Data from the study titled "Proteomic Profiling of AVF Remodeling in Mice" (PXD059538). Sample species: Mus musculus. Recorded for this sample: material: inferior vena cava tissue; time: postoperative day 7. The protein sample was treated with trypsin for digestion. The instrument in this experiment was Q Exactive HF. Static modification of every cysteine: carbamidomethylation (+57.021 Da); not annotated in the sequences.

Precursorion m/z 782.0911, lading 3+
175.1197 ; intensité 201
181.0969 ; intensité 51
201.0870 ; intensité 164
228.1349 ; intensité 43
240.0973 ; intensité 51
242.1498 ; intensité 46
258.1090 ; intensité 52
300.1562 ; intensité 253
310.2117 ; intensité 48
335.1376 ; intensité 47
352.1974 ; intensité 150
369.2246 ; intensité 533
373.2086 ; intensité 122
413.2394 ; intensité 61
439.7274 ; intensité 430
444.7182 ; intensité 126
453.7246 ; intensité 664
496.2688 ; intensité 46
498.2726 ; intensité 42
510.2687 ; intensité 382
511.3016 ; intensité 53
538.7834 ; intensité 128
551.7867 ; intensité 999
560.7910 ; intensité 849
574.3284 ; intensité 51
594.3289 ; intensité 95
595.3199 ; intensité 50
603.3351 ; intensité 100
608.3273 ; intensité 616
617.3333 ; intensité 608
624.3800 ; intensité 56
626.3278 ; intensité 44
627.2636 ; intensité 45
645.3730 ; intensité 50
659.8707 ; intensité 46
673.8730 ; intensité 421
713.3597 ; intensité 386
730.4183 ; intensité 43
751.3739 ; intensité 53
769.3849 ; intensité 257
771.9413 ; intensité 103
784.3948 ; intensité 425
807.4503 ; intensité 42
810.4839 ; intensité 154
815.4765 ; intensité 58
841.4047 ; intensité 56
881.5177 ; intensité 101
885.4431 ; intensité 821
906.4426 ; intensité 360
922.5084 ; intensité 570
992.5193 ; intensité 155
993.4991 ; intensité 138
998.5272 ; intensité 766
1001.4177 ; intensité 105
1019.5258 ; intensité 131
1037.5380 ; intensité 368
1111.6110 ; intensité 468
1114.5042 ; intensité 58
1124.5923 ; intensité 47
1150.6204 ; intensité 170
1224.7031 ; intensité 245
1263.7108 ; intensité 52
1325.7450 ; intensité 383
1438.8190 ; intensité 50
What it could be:
1. IDRPEASHITLLLTASQEPPR [99%]
Monoisotopic mass: 2343.2547 Da; Error: -1.4 ppm; Matched intensity: 74%; Cleavages seen: 13 of 20; Organism: Mus musculus; Precursor neutral mass: 2343.251 Da; Stretches of unproven order: I1-S7
Peaks accounted for:
y1	175.12
internal-EA	201.09
internal-QE-18	240.10
internal-QE	258.11
y3-17	352.20
y3	369.22
internal-LTAS	373.21
b8-18^2	444.72
b8^2	453.72
y4	498.27
b9^2	510.27
b10-18^2	551.79
b10^2	560.79
b11-18^2	608.33
b11^2	617.33
y5	626.33
b12^2	673.87
y6	713.36
b13^2	730.42
b7-18	751.37
b7	769.38
b14-18^2	771.94
y7	784.39
b15-18^2	807.45
y8	885.44
b8	906.44
y9	998.53
b9	1019.53
y10	1111.61
y11	1224.70
y12	1325.75
y13	1438.82